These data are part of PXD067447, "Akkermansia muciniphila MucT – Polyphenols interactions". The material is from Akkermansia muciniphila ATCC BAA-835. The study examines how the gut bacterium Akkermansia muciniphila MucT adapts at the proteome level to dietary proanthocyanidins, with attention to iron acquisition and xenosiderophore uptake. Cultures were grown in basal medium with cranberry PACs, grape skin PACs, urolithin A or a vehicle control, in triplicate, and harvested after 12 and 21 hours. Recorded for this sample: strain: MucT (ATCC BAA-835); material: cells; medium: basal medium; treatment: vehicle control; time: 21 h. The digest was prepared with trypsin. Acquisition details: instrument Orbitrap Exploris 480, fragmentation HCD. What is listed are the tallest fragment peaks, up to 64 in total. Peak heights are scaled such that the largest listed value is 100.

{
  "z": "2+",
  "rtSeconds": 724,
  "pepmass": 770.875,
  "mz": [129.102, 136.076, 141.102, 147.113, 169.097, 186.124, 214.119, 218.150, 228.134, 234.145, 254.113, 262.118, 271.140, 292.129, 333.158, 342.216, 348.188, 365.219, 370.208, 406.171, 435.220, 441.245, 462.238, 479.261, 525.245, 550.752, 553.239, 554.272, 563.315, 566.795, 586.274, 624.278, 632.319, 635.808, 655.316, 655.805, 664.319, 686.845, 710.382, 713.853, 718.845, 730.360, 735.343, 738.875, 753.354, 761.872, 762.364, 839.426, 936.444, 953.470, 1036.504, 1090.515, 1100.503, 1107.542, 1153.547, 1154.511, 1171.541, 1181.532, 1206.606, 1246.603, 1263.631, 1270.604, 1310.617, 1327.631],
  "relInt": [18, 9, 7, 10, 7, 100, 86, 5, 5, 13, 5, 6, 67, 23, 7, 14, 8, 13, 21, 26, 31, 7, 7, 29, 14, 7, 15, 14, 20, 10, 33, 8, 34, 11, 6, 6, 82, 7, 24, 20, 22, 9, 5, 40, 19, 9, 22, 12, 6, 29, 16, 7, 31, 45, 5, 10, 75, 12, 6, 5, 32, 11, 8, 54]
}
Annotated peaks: y1 = 147.113, y2 = 234.145, y3 = 348.188, y4 = 435.220, y5 = 563.315, y6 = 710.382, y7 = 839.426, y8 = 953.470, y9 = 1100.503, y9++ = 550.752, y10 = 1171.541, y10++ = 586.274, y11 = 1270.604, y11++ = 635.808, y12 = 1327.631, y12++ = 664.319, y13++ = 713.853, b2 = 214.119, b3 = 271.140, b4 = 370.208, b5 = 441.245, y1-H2O = 129.102, y8-NH3 = 936.444, y9-CH4SO = 1036.504, y10-CH4SO = 1107.542, y10-NH3 = 1154.511, y10-CH4SO++ = 554.272, y11-CH4SO = 1206.606, y12-CH4SO = 1263.631, y12-CH4SO++ = 632.319, y12-H2O++ = 655.316, y12-NH3++ = 655.805, b3-NH3 = 254.113, a2 = 186.124, a4 = 342.216, prec-CH4SO++ = 738.875, prec-H2O++ = 761.872, prec-NH3++ = 762.364, internal GVA = 228.134
Peptide call: NVGVAM(+15.99)NEFKSNSK [firm]
Modified residues: oxidation on M6 | Theoretical neutral mass: 1539.7351 Da | Intensity explained: 78% | Bond coverage: 13 of 13 | Source protein: Prepilin-type N-terminal cleavage/methylation domain-containing protein (Amuc_0394, B2UNC1) | Location: 55-68 | Measured neutral mass: 1539.735 Da | Residues the ladder does not order: none